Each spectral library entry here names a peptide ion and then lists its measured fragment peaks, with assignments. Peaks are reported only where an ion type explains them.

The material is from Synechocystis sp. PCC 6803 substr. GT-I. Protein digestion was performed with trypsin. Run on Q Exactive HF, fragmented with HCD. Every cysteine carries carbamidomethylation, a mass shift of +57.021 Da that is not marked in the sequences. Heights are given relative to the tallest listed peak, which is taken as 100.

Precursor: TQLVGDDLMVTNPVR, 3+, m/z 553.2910
m/z: 169.134; Int: 25 int(PV-CO)
m/z: 175.119; Int: 17 y1
m/z: 185.165; Int: 9 int(LV-CO)
m/z: 197.129; Int: 19 int(PV)
m/z: 213.160; Int: 7 int(LV)
m/z: 216.098; Int: 6 int(TN)
m/z: 230.114; Int: 51 b2
m/z: 343.198; Int: 27 b3
m/z: 354.214; Int: 13 y3-NH3
m/z: 371.240; Int: 35 y3
m/z: 442.266; Int: 11 b4
m/z: 468.256; Int: 7 y4-NH3
m/z: 485.283; Int: 36 y4
m/z: 586.331; Int: 100 y5
m/z: 685.399; Int: 80 y6
m/z: 711.330; Int: 6 b7-H2O
m/z: 729.342; Int: 21 b7
m/z: 814.431; Int: 6 a8
m/z: 816.440; Int: 40 y7
m/z: 824.417; Int: 8 b8-H2O
m/z: 842.427; Int: 21 b8
m/z: 973.465; Int: 7 b9
m/z: 1216.597; Int: 6 y11
Conf.: 99%

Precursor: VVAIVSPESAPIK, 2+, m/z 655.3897
m/z: 147.113; Int: 5 y1
m/z: 157.134; Int: 22 int(AI-CO)
m/z: 171.113; Int: 3 int(VA)
m/z: 171.149; Int: 85 a2
m/z: 185.129; Int: 17 int(AI)
m/z: 185.165; Int: 4 int(IV-CO)
m/z: 187.108; Int: 4 int(VS)
m/z: 199.144; Int: 83 b2
m/z: 211.144; Int: 3 int(PI)
m/z: 213.160; Int: 4 int(IV)
m/z: 270.181; Int: 100 b3
m/z: 284.197; Int: 16 int(VAI)
m/z: 355.270; Int: 23 a4
m/z: 357.250; Int: 41 y3
m/z: 371.209; Int: 9 y7^2
m/z: 383.265; Int: 32 b4
m/z: 414.727; Int: 3 y8^2
m/z: 428.287; Int: 7 y4
m/z: 482.333; Int: 4 b5
m/z: 515.319; Int: 10 y5
m/z: 741.414; Int: 48 y7
m/z: 828.446; Int: 81 y8
m/z: 927.515; Int: 84 y9
m/z: 1040.599; Int: 24 y10
m/z: 1111.636; Int: 57 y11
Conf.: 99%

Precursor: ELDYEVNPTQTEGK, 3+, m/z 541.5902
m/z: 129.102; Int: 13 y1-H2O
m/z: 136.076; Int: 100 imm. Y
m/z: 147.113; Int: 8 y1
m/z: 201.123; Int: 12 int(LD-CO)
m/z: 204.135; Int: 19 y2
m/z: 215.139; Int: 29 a2
m/z: 225.123; Int: 24 b2-H2O
m/z: 229.118; Int: 9 int(LD)
m/z: 251.103; Int: 38 int(DY-CO)
m/z: 265.118; Int: 12 int(YE-CO)
m/z: 279.098; Int: 23 int(DY)
m/z: 293.114; Int: 21 int(YE)
m/z: 340.151; Int: 16 b3-H2O
m/z: 380.695; Int: 37 y7^2
m/z: 408.141; Int: 21 int(DYE)
m/z: 434.224; Int: 15 y4
m/z: 545.258; Int: 10 y5-NH3
m/z: 562.284; Int: 20 y5
m/z: 650.267; Int: 16 b5
m/z: 663.330; Int: 26 y6
m/z: 742.370; Int: 19 y7-H2O
m/z: 760.384; Int: 67 y7
m/z: 874.425; Int: 12 y8
Conf.: 99%